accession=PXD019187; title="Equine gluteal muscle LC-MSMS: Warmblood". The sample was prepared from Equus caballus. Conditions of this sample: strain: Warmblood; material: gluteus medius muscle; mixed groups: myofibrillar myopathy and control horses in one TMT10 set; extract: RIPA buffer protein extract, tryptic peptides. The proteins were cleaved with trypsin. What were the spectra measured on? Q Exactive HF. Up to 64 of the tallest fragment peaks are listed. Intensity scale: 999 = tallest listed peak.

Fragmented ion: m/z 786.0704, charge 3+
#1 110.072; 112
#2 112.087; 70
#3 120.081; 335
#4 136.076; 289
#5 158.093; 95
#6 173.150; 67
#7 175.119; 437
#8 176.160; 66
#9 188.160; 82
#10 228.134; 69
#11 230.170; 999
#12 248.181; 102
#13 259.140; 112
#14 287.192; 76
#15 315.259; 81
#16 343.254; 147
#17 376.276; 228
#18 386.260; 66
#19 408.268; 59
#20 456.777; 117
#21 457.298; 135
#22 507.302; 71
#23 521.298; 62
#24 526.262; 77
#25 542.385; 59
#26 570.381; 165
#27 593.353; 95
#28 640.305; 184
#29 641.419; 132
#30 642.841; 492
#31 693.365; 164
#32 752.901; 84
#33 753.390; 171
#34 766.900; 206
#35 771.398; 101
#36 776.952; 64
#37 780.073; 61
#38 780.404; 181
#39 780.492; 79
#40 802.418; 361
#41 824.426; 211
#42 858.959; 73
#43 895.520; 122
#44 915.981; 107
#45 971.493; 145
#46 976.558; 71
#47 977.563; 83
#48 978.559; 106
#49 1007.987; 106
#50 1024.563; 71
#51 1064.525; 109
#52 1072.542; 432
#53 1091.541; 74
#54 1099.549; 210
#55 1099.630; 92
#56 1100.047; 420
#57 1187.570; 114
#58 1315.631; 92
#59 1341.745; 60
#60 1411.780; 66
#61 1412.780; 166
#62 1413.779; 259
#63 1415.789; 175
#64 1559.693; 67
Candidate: (+229.16)-LNIARDEQDTFAINSYTR [0.99]
Modifications: a TMT 6/10/11-plex tag on the N-terminus | Precursor error: -5.4 ppm | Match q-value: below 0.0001 | Species: Equus caballus | Precursor neutral mass: 2355.189 Da
Ion assignments: 175.119: y1 | 526.262: y4 | 640.305: y5 | 753.390: y6 | 824.426: y7 | 971.493: y8 | 1072.542: y9 | 1187.570: y10 | 1315.631: y11 | 1559.693: y13 | 343.254: b1 | 457.298: b2 | 570.381: b3 | 641.419: b4 | 456.777: b6^2 | 521.298: b7^2 | 642.841: b9^2 | 693.365: b10^2 | 766.900: b11^2 | 802.418: b12^2 | 858.959: b13^2 | 915.981: b14^2 | 158.093: y1-17 | 259.140: y2-17 | 780.492: b5-17 | 895.520: b6-17 | 1024.563: b7-17 | 315.259: a1 | 542.385: a3 | 780.073: p-18^3 | 780.404: p-17^3 | 228.134: internal NI | 112.087: Imm-R-17 | 120.081: Imm-F | 136.076: Imm-Y | 230.170: intact tag